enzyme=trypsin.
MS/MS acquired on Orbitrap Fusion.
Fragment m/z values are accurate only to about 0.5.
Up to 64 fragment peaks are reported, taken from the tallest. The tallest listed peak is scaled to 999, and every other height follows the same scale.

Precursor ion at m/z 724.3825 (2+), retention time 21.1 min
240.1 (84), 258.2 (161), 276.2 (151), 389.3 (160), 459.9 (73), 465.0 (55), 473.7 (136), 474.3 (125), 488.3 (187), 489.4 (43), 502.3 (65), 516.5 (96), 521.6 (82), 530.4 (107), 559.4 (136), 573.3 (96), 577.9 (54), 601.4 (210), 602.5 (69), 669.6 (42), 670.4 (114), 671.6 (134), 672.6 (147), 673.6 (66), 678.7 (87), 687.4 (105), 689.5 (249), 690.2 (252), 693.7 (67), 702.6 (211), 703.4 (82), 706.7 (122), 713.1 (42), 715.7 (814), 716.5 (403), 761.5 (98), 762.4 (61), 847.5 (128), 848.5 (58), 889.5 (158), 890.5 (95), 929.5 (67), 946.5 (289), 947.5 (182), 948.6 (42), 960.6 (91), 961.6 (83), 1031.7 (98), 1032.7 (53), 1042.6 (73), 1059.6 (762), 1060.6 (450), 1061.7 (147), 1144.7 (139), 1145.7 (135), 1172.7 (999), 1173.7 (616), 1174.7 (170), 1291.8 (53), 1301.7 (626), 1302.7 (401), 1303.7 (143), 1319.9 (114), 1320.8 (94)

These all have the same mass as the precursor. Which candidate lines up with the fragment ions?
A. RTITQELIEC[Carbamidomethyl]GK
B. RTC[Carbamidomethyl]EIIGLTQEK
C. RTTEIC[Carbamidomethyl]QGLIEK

Option C: RTTEIC[Carbamidomethyl]QGLIEK.

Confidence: 99%
Annotated peaks:
240.1 b2-H2O
258.2 b2
276.2 y2
389.3 y3
488.3 b4
489.4 b4 isotope
502.3 y4
530.4 b9++
559.4 y5
573.3 a5
601.4 b5
602.5 b5 isotope
669.6 y6-H2O
670.4 y6-NH3
687.4 y6
715.7 p-H2O++
761.5 b6
762.4 b6 isotope
847.5 y7
848.5 y7 isotope
889.5 b7
890.5 b7 isotope
929.5 b8-NH3
946.5 b8
947.5 b8 isotope
960.6 y8
1042.6 b9-NH3
1059.6 b9
1060.6 b9 isotope
1144.7 a10
1172.7 b10
1173.7 b10 isotope
1291.8 y11
1301.7 b11
1302.7 b11 isotope